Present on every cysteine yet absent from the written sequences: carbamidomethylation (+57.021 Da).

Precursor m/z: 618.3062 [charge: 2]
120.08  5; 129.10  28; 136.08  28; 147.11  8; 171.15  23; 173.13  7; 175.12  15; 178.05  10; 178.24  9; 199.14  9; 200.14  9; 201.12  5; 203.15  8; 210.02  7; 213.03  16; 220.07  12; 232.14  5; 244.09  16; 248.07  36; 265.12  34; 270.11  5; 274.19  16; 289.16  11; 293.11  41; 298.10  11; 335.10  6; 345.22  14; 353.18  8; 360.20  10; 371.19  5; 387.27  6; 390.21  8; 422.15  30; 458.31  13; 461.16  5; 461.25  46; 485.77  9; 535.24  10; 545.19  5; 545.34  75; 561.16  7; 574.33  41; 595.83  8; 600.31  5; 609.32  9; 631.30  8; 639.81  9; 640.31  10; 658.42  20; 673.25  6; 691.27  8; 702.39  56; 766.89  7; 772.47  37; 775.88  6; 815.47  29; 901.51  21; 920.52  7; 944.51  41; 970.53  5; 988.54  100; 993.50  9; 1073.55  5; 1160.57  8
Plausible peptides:
1) SCSENISLAVR [firm, 99%]
PTMs: only the fixed ones
Formula: C49H86N16O19S
Mass error: +0.2 ppm
Observed mass: 1234.598 Da
Fragment annotation:
120.08  5 [?]; 129.10  28 [?]; 136.08  28 [?]; 147.11  8 [?]; 171.15  23 [?]; 173.13  7 [?]; 175.12  15 [y1]; 178.05  10 [?]; 178.24  9 [?]; 199.14  9 [?]; 200.14  9 [?]; 201.12  5 [?]; 203.15  8 [?]; 210.02  7 [?]; 213.03  16 [?]; 220.07  12 [a2]; 232.14  5 [?]; 244.09  16 [?]; 248.07  36 [b2]; 265.12  34 [?]; 270.11  5 [?]; 274.19  16 [y2]; 289.16  11 [?]; 293.11  41 [?]; 298.10  11 [?]; 335.10  6 [b3]; 345.22  14 [y3]; 353.18  8 [?]; 360.20  10 [?]; 371.19  5 [?]; 387.27  6 [?]; 390.21  8 [?]; 422.15  30 [?]; 458.31  13 [y4]; 461.16  5 [?]; 461.25  46 [?]; 485.77  9 [y9-H2O 2+]; 535.24  10 [?]; 545.19  5 [?]; 545.34  75 [y5]; 561.16  7 [b5-NH3]; 574.33  41 [?]; 595.83  8 [?]; 600.31  5 [?]; 609.32  9 [?]; 631.30  8 [?]; 639.81  9 [?]; 640.31  10 [?]; 658.42  20 [y6]; 673.25  6 [?]; 691.27  8 [b6]; 702.39  56 [?]; 766.89  7 [?]; 772.47  37 [y7]; 775.88  6 [?]; 815.47  29 [?]; 901.51  21 [y8]; 920.52  7 [?]; 944.51  41 [?]; 970.53  5 [y9-H2O]; 988.54  100 [y9]; 993.50  9 [?]; 1073.55  5 [?]; 1160.57  8 [?]

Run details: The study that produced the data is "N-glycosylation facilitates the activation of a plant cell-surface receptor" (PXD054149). The sample analysed here came from Arabidopsis thaliana. The sample: material: seedlings, MIK2-HA gel band; genotype: 35S::MIK2-HA overexpression; time: 2 weeks; medium: 1/2 MS plates; extract: anti-HA immunoprecipitation, in-gel trypsin digest. The peptides result from digestion with trypsin. Fragmentation was carried out by HCD, with Orbitrap Fusion Lumos as the instrument.